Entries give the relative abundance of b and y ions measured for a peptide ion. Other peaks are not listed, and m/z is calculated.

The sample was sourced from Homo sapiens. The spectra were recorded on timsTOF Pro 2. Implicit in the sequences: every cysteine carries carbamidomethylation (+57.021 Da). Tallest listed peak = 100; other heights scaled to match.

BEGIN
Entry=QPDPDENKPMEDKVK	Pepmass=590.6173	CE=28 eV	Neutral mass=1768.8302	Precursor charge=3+
mass,height,annotation
226.119,61,b2
423.723,76,y7++
489.303,38,y4
544.792,100,y9++
609.313,66,y10++
666.827,51,y11++
749.386,41,y6
772.867,45,y13++
821.393,60,y14++
846.439,46,y7
924.406,52,b8
END

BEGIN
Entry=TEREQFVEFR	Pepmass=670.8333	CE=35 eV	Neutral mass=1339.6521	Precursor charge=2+
mass,height,annotation
231.098,61,b2
322.187,100,y2
387.199,48,b3
550.298,51,y4
697.367,100,y5
791.368,60,b6
825.425,60,y6
890.437,50,b7
954.468,66,y7
1019.479,33,b8
1166.548,12,b9
END

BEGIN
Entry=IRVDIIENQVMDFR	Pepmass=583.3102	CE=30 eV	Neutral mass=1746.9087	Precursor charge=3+
mass,height,annotation
322.187,32,y2
437.214,67,y3
484.288,54,b4
568.255,100,y4
597.372,57,b5
667.323,61,y5
710.456,29,b6
839.499,49,b7
909.425,19,y7
1081.600,33,b9
END

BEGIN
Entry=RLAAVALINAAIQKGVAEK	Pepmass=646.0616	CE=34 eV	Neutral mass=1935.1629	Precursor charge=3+
mass,height,annotation
291.690,70,b6++
347.193,48,y3
348.232,100,b7++
404.774,51,b8++
446.261,42,y4
461.795,43,b9++
472.282,72,y9++
497.314,44,b10++
503.282,45,y5
511.335,63,b5
532.832,47,b11++
564.822,51,y11++
582.372,34,b6
621.364,48,y12++
631.377,40,y6
695.456,56,b7
745.962,36,b15++
759.436,48,y7
795.496,27,b16++
808.540,35,b8
872.520,30,y8
895.536,30,b18++
922.583,50,b9
943.557,33,y9
993.620,33,b10
1014.594,25,y10
1064.657,26,b11
1128.637,49,y11
1177.742,32,b12
1241.721,39,y12
1305.800,26,b13
END

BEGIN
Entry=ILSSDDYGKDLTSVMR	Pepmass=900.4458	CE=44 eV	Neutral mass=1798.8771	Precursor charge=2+
mass,height,annotation
492.260,91,y4
516.266,52,b5
593.308,72,y5
706.392,49,y6
821.419,81,y7
949.514,27,y8
979.473,100,b9
1006.535,79,y9
1094.500,83,b10
1169.598,55,y10
1207.584,57,b11
1284.625,43,y11
1486.684,9,y13
END

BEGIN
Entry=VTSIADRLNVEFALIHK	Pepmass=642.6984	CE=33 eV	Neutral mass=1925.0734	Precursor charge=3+
mass,height,annotation
284.172,51,y2
397.256,69,y3
510.340,19,y4
535.803,56,y9++
581.377,42,y5
670.396,63,y11++
728.445,16,y6
763.428,100,y13++
821.962,54,b15++
857.488,34,y7
863.486,40,y15++
914.010,86,y16++
956.556,25,y8
970.532,46,b9
1070.599,48,y9
1454.811,37,y12
END

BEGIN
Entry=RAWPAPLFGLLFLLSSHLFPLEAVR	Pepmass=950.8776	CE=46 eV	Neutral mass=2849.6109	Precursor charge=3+
mass,height,annotation
345.224,51,y3
498.774,74,b9++
541.311,100,y9++
684.404,31,y6
684.885,54,y12++
685.393,41,b12++
741.935,90,b13++
792.452,59,b7
814.962,57,y14++
831.472,53,y7
944.556,40,y8
996.541,39,b9
1081.615,60,y9
1084.114,11,b19++
1369.778,21,b12
END

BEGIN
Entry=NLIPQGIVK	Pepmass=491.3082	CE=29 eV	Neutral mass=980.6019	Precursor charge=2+
mass,height,annotation
341.218,27,b3
416.287,31,y4
544.345,21,y5
641.398,100,y6
754.482,59,y7
867.566,19,y8
END

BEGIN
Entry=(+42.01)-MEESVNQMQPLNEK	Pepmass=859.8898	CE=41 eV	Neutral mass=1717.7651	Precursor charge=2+
mass,height,annotation
303.101,15,b2
390.198,20,y3
432.144,33,b3
519.176,24,b4
600.335,100,y5
618.244,18,b5
728.394,21,y6
732.287,21,b6
859.434,32,y7
860.345,24,b7
987.493,10,y8
991.386,17,b8
1101.536,26,y9
1200.604,9,y10
1287.636,34,y11
1416.679,12,y12
END

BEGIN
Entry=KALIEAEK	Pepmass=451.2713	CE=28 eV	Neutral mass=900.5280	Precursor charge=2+
mass,height,annotation
276.155,33,y2
347.193,26,y3
426.307,48,b4
476.235,41,y4
555.350,59,b5
589.319,72,y5
626.387,70,b6
702.403,100,y6
755.430,26,b7
773.440,98,y7
END

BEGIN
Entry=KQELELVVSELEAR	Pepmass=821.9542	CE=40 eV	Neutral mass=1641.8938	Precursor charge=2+
mass,height,annotation
257.161,64,b2
386.203,69,b3
488.283,12,y4
628.330,77,b5
704.357,71,y6
741.414,73,b6
803.426,84,y7
840.483,67,b7
902.494,100,y8
939.551,75,b8
1015.578,53,y9
1026.583,16,b9
1144.621,38,y10
1257.705,39,y11
1514.806,19,y13
END

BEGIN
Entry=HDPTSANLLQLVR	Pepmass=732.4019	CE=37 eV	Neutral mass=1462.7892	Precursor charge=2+
mass,height,annotation
253.093,100,b2
274.187,45,y2
515.330,65,y4
609.263,69,b6
723.306,38,b7
741.498,31,y6
836.390,30,b8
926.578,44,y8
949.474,27,b9
1013.610,35,y9
1114.658,35,y10
1211.711,57,y11
1326.738,33,y12
END

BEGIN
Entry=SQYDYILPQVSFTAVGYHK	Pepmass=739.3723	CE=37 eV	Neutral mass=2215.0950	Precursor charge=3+
mass,height,annotation
216.098,76,b2
284.172,84,y2
379.161,53,b3
461.743,49,y8++
494.188,59,b4
504.257,50,y4
505.259,55,y9++
603.325,5,y5
618.822,43,y11++
657.251,56,b5
667.349,100,y12++
674.362,59,y6
723.891,50,y13++
770.336,14,b6
775.410,55,y7
780.433,65,y14++
883.420,30,b7
922.478,18,y8
980.472,29,b8
1001.009,47,y17++
1009.510,45,y9
1108.531,37,b9
1108.579,37,y10
1236.637,48,y11
1333.690,46,y12
END

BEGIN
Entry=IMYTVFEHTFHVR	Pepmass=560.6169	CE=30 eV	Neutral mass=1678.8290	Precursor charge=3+
mass,height,annotation
536.770,72,y8++
558.315,62,y4
586.304,74,y9++
636.828,89,y10++
659.362,69,y5
718.359,100,y11++
783.880,69,y12++
796.421,64,y6
925.464,44,y7
1072.532,72,y8
1171.601,51,y9
1272.648,29,y10
END